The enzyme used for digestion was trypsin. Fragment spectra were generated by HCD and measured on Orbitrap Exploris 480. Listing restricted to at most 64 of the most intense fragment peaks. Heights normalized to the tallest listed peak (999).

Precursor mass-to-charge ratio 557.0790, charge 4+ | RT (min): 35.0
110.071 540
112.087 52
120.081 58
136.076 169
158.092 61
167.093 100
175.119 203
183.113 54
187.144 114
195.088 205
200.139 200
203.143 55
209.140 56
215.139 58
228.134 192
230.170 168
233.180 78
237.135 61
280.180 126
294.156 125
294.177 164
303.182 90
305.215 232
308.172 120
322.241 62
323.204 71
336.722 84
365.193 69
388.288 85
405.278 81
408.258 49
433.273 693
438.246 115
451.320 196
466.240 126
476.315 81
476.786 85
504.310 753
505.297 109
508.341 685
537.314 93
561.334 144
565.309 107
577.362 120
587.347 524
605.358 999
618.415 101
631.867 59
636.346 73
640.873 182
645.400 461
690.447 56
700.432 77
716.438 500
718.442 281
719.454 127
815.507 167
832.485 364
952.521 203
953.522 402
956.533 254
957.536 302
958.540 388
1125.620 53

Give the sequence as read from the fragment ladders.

The 4+ precursor ion, m/z 557.0790, has neutral mass 2224.287 Da.

y series, read from the C-terminus, beginning at water plus a proton (19.018):
y1 451.320: +432.302 = K(+304.21)
y2 508.341: +57.021 = G
y3 645.400: +137.059 = H
y4 716.438: +71.038 = A
y5 815.507: +99.069 = V
Delta (MH+ - last y): 1409.79 = a gap that this step does not resolve

From the N-terminus, the b series, with one proton (1.007) as its origin:
b1 433.273: +432.266 = Q with the terminal +304.21
b2 504.310: +71.037 = A
b3 605.358: +101.048 = T
b4 718.442: +113.084 = L/I
b5 832.485: +114.043 = N

Joining the ladders at b 832.485 and y 815.507: 578.31 = a gap that this step does not resolve

These steps get as far as [TMTpro]-QATLN[gap 578.31]VAHGK[TMTpro], leaving the gaps open. L is written for L/I.

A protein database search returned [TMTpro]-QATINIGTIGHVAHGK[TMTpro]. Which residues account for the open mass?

578.31 Da is IGTIGH, whose residues add up to 578.318.
Whole peptide: calculated 2224.294 Da, measured 2224.287.

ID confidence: firm, 99%
Fragment assignments:
| m/z | ion |
|---|---|
| 110.07 | immonium H |
| 167.09 | GH-CO internal |
| 187.14 | TI-CO internal |
| 195.09 | GH internal |
| 200.14 | IN-CO internal |
| 209.14 | HV-CO internal |
| 215.14 | TI internal |
| 228.13 | IN internal |
| 237.14 | HV internal |
| 294.16 | GHV internal |
| 305.22 | whole tag |
| 308.17 | IGH internal |
| 323.20 | y3++ |
| 365.19 | GHVA internal |
| 405.28 | a1+ |
| 408.26 | y5++ |
| 433.27 | b1+ |
| 451.32 | y1+ |
| 476.32 | a2+ |
| 476.79 | y6++ |
| 504.31 | b2+ |
| 505.30 | y7++ |
| 508.34 | y2+ |
| 577.36 | a3+ |
| 587.35 | b3-H2O+ |
| 605.36 | b3+ |
| 631.87 | y10-H2O++ |
| 640.87 | y10++ |
| 645.40 | y3+ |
| 690.45 | a4+ |
| 700.43 | b4-H2O+ |
| 716.44 | y4+ |
| 718.44 | b4+ |
| 815.51 | y5+ |
| 832.49 | b5+ |